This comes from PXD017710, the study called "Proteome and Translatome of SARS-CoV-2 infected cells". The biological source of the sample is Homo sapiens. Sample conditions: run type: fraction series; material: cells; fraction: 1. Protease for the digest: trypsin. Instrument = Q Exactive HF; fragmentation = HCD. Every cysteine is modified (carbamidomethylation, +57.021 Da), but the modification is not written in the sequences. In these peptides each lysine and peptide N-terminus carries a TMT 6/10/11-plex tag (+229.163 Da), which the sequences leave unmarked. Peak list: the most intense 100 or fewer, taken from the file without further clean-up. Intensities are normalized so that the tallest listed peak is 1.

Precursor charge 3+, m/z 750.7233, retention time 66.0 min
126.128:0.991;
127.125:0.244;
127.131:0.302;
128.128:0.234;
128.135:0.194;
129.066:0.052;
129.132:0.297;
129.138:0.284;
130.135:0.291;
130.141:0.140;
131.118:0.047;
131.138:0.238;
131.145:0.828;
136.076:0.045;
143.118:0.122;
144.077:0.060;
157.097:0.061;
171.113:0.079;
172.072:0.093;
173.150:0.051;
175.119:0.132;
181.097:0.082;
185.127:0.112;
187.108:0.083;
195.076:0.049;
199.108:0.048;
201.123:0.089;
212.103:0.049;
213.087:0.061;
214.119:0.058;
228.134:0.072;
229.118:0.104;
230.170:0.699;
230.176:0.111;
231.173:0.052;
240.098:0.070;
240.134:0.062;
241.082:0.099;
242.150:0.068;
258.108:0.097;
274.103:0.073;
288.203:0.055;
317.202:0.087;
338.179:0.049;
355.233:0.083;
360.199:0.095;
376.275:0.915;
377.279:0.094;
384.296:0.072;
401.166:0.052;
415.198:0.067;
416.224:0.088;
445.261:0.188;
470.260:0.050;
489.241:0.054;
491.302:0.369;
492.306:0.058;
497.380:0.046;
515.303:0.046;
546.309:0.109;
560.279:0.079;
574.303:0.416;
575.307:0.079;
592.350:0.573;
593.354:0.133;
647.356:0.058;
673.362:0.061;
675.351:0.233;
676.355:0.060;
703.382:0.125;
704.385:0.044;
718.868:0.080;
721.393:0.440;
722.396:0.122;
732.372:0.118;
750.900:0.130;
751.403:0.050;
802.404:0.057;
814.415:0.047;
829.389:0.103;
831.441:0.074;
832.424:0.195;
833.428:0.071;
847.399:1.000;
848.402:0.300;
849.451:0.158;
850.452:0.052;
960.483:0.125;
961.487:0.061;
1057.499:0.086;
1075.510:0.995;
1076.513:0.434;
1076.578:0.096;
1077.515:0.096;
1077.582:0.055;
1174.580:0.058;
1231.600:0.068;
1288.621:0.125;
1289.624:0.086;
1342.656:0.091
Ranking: {"SQETGDLDVGGLQETDK": "very strong, 99%"}
PTMs: only the fixed ones
Elemental formula: C88[13C]8H158N22[15N]2O37
Cleavages seen: 16 of 16
From protein: Fibulin-1 (FBLN1, P23142)
Position in protein: 147-163
Protein's organism: Homo sapiens
Observed mass: 2249.148 Da
Peaks accounted for: 126.128 reporter ion, 127.125 reporter ion, 127.131 reporter ion, 128.128 reporter ion, 128.135 reporter ion, 129.132 reporter ion, 129.138 reporter ion, 130.135 reporter ion, 130.141 reporter ion, 131.138 reporter ion, 131.145 reporter ion, 143.118 int GL-CO, 157.097 int VG, 171.113 int GL, 201.123 int DL-CO, 214.119 int VGG, 228.134 int GGL, 229.118 int DL, 230.170 cleaved tag, 231.173 cleaved tag iso1, 240.098 int QE-H2O, 242.150 int LQ, 258.108 int QE, 274.103 int TGD, 317.202 b1, 376.275 y1, 377.279 y1 iso1, 401.166 int GDLD, 416.224 y5-H2O++, 445.261 b2, 491.302 y2, 492.306 y2 iso1, 546.309 a3, 574.303 b3, 575.307 b3 iso1, 592.350 y3, 593.354 y3 iso1, 647.356 a4, 675.351 b4, 676.355 b4 iso1, 703.382 y4-H2O, 704.385 y4-H2O iso1, 721.393 y4, 722.396 y4 iso1, 732.372 b5, 829.389 b6-H2O, 831.441 y5-H2O, 832.424 y5-NH3, 833.428 y5-NH3 iso1, 847.399 b6, 848.402 b6 iso1, 849.451 y5, 850.452 y5 iso1, 960.483 b7, 961.487 b7 iso1, 1057.499 b8-H2O, 1075.510 b8, 1076.513 b8 iso1, 1076.578 y8, 1077.515 b8 iso2, 1077.582 y8 iso1, 1174.580 b9, 1231.600 b10, 1288.621 b11, 1289.624 b11 iso1